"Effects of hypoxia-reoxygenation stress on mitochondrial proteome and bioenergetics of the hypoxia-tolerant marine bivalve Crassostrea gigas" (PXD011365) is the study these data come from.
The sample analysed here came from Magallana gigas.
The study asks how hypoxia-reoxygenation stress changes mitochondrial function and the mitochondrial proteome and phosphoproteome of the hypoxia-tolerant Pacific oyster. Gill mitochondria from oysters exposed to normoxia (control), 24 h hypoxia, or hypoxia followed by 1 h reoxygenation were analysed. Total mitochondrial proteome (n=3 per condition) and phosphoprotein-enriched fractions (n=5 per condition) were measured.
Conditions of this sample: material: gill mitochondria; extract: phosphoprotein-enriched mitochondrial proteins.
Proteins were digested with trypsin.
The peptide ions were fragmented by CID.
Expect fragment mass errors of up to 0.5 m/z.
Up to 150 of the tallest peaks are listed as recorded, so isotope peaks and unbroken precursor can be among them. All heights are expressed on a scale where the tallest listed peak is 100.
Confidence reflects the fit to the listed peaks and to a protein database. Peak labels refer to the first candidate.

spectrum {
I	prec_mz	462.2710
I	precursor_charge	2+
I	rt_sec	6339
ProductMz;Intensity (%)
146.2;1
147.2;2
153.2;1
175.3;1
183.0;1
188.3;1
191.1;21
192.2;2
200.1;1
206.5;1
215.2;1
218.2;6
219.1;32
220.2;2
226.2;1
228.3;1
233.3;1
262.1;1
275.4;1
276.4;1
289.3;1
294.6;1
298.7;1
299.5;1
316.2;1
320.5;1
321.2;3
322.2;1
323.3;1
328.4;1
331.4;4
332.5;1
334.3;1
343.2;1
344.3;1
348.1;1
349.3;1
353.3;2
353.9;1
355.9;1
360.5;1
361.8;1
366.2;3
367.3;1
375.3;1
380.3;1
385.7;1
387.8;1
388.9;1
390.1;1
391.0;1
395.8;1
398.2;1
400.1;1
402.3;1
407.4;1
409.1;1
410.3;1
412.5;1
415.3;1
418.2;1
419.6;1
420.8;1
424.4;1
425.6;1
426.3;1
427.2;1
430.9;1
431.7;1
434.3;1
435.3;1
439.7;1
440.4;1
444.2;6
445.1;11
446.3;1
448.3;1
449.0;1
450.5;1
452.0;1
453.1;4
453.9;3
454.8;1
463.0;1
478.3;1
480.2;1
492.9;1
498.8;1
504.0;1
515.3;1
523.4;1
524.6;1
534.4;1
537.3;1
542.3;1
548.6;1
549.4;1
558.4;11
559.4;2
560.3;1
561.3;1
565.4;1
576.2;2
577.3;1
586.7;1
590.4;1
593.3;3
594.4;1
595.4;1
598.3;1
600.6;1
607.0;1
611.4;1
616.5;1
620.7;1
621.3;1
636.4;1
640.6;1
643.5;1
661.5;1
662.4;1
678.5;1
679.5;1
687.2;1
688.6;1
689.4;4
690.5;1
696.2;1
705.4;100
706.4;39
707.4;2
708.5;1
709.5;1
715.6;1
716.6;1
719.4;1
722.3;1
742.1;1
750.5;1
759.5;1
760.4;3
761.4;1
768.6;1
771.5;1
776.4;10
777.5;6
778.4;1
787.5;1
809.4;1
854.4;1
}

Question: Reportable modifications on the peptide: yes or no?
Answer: No, none to report.

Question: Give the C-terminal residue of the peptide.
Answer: K = lysine.

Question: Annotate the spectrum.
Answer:
218.2 y2
331.4 y3
444.2 y4
558.4 y5
705.4 y6
776.4 y7
219.1 b2
366.2 b3
593.3 b5
777.5 b7
576.2 b5-NH3
689.4 b6-NH3
760.4 b7-NH3
191.1 a2
367.3 b3 M+1
559.4 y5 M+1
577.3 b5-NH3 M+1
594.4 b5 M+1
690.5 b6-NH3 M+1
761.4 b7-NH3 M+1
778.4 b7 M+1

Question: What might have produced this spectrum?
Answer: FAFNLLAK
Match probability: 99%
Alternative assignments: n/a

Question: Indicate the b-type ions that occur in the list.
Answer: b2, b3, b5 and b7.